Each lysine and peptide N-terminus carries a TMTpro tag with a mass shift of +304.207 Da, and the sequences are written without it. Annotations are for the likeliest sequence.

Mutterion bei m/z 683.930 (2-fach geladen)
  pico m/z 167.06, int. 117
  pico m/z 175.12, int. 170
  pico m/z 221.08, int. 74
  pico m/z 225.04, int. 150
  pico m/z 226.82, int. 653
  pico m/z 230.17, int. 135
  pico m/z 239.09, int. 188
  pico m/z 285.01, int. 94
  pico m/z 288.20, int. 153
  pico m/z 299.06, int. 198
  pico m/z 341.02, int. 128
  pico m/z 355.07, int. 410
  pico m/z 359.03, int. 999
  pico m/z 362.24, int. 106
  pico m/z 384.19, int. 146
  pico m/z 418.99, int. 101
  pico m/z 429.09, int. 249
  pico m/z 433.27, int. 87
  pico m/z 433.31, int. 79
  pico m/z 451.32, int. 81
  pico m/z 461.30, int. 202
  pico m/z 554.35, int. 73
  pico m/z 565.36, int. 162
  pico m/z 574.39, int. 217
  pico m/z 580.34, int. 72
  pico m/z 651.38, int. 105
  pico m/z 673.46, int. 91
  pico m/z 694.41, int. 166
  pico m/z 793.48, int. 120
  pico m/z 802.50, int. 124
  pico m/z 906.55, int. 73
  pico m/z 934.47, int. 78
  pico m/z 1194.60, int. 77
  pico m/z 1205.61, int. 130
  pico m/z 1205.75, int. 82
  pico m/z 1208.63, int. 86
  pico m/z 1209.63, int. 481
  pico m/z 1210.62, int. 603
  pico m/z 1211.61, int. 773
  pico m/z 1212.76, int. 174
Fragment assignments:
ion	m/z
y1	451.32
y3	565.36
y4	694.41
y5	793.48
y6	906.55
b1	362.24
b2	461.30
b3	574.39
b4	673.46
b5	802.50
a2	433.31
Proposed peptide: GVIVEGGK, 0.99
Modifications: only the fixed ones
Formula: C49[13C]14H109N11[15N]4O17
Calculated mass: 1365.8477 Da
Bond coverage: 6 of 7
Neutral mass: 1365.845 Da

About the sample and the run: The protease here was trypsin. Acquisition was done on Orbitrap Fusion Lumos.